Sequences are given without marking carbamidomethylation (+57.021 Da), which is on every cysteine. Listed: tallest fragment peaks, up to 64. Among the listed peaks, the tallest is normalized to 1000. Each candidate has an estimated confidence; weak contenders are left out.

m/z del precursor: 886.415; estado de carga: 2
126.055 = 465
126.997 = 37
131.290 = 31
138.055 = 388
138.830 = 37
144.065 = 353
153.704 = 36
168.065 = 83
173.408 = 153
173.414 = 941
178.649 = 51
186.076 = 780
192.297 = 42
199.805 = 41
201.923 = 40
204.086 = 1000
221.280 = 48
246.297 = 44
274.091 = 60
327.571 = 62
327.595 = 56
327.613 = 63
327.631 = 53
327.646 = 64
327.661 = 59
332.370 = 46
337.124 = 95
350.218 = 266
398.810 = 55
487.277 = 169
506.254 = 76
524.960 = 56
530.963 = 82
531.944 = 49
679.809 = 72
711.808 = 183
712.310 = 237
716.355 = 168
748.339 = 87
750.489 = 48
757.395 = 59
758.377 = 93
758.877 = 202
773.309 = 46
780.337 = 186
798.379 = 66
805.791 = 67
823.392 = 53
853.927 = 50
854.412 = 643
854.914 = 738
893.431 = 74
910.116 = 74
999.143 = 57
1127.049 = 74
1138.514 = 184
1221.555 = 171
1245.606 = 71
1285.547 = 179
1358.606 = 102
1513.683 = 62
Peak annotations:
ion	m/z
y8	893.431
y11	1138.514
y12	1285.547
y13++	711.808
y14++	780.337
b3	350.218
b4	487.277
y12-CH4SO	1221.555
y13-CH4SO	1358.606
y13-CH4SO++	679.809
y14-CH4SO++	748.339
prec-CH4SO++	854.412
y13++ iso1	712.310
prec-CH4SO++ iso1	854.914
ID: VLHHM[+15.9949]GGMAGLQSMMR (90%)
Molecular formula: C72H122N24O20S4
Calculated mass: 1770.8150 Da
Residues whose order the peaks leave open: V1-L2, G6-M8, A9-R16

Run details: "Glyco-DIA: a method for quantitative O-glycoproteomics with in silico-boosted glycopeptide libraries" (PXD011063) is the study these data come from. The specimen is from Homo sapiens. The sample: material: cells; extract: tryptic digest, VVA lectin enrichment (Tn glycopeptides). The proteins were cleaved with trypsin. Setup: Orbitrap Fusion, HCD.